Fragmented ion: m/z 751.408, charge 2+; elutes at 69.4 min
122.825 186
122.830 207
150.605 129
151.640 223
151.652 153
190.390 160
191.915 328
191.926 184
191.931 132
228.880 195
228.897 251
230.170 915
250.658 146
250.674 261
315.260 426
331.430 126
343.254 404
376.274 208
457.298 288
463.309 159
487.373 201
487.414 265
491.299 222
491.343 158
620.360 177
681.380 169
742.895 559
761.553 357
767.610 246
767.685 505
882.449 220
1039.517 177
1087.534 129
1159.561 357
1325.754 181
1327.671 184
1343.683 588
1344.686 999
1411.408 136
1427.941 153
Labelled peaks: tag ion = 230.170, p-NH3(2+) = 742.895, a1 = 315.260, b1 = 343.254, y8 = 1159.561, b2 = 457.298, y6 = 882.449, y1 = 376.274, b7 = 1039.517, b3 = 620.360, y4 = 681.380, y2 = 463.309
Possible identities: {"[TMT6plex]-INYSNSMSK[TMT6plex]": "99%"}
Formula: C59[13C]8H110N14[15N]2O20S | Bonds covered: 6 of 8 | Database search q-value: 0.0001 | Stretches of unproven order: S4-N5, S6-M7

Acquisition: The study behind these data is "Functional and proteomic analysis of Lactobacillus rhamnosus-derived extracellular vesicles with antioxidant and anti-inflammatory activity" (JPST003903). The material is from Lacticaseibacillus rhamnosus. Sample conditions: strain: BS-Pro-8 (KCTC 15876BP); material: bacterial vesicles (extracellular vesicles and cell-derived vesicles, pooled); method: TMT 6-plex, nano-LC C18, Orbitrap Exploris 480; tmt channels: extracellular vesicles and cell-derived vesicles. The enzyme used for digestion was trypsin. How were the ions fragmented? By HCD.